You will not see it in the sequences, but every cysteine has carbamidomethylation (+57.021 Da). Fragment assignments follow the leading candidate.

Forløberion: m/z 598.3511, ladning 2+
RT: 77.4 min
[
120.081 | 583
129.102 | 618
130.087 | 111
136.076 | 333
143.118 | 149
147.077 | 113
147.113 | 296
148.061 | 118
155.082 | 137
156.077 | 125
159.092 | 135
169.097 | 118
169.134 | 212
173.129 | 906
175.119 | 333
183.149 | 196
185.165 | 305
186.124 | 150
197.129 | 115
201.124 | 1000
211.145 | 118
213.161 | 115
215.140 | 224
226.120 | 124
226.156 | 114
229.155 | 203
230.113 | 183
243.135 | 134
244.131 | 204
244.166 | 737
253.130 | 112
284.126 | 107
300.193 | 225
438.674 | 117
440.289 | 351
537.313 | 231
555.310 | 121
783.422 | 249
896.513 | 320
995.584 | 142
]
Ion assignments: 147.113 = y(1)+; 244.166 = y(2)+; 440.289 = y(4)+; 555.310 = y(5)+; 783.422 = y(7)+; 896.513 = y(8)+; 995.584 = y(9)+; 201.124 = b(2)+; 300.193 = b(3)+; 129.102 = y(1)-H2O+; 130.087 = y(1)-NH3+; 226.156 = y(2)-H2O+; 173.129 = a(2)+; 169.134 = int. PV-CO; 185.165 = int. LV-CO; 197.129 = int. PV; 213.161 = int. LV
Top hit: SLVIDLDPVPK
Reliability: high, 99%
Other candidates: none
Chemical formula: C55H94N12O17; Calculated mass: 1194.6860 Da; Bond coverage: 7 of 10; Order not fixed by the main ion series: S1-L2, D5-L6, P8-V9

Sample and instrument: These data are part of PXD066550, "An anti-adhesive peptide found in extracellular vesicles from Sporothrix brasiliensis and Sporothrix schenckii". Sample from Sporothrix sp. The protein sample was treated with trypsin for digestion. The peptide ions were fragmented by HCD; the mass spectrometer was Orbitrap Exploris 480.